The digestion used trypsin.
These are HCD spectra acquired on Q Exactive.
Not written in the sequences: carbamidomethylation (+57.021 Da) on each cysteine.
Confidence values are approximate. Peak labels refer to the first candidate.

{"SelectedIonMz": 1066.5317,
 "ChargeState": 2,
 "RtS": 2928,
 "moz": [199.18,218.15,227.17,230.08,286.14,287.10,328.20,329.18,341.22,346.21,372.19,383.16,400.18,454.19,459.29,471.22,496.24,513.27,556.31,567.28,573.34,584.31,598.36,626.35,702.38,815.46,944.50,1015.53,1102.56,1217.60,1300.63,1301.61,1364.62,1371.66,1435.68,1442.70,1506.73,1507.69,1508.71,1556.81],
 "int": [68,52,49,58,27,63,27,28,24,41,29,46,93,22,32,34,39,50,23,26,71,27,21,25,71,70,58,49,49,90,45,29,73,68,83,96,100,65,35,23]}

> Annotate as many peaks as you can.
y2 at 218.15 | y3 at 346.21 | y4 at 459.29 | y5 at 573.34 | y6 at 702.38 | y7 at 815.46 | y8 at 944.50 | y9 at 1015.53 | y10 at 1102.56 | y11 at 1217.60 | y12 at 1364.62 | y13 at 1435.68 | y14 at 1506.73 | b2 at 227.17 | b3 at 341.22 | b5 at 513.27 | b6 at 626.35 | y3-H2O at 328.20 | y3-NH3 at 329.18 | y5-NH3 at 556.31 | y12-CH4SO at 1300.63 | y14-CH4SO at 1442.70 | b5-NH3 at 496.24 | a2 at 199.18 | a6 at 598.36 | int. ND at 230.08 | int. NDG at 287.10 | int. INDG at 400.18

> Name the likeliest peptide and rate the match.
IINDGLAAM[+15.9949]DSAELENLQAK
Match probability: 99%

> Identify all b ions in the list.
b2, b3, b5 and b6.

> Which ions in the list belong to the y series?
y2, y3, y4, y5, y6, y7, y8, y9, y10, y11, y12, y13 and y14.

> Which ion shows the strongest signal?
m/z 1506.73: y14, the last 14 residues (AAMDSAELENLQAK), charge 1+.

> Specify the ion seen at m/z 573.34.
The peak at m/z 573.34 is assigned to y5, which represents the last 5 residues (NLQAK), charge 1+.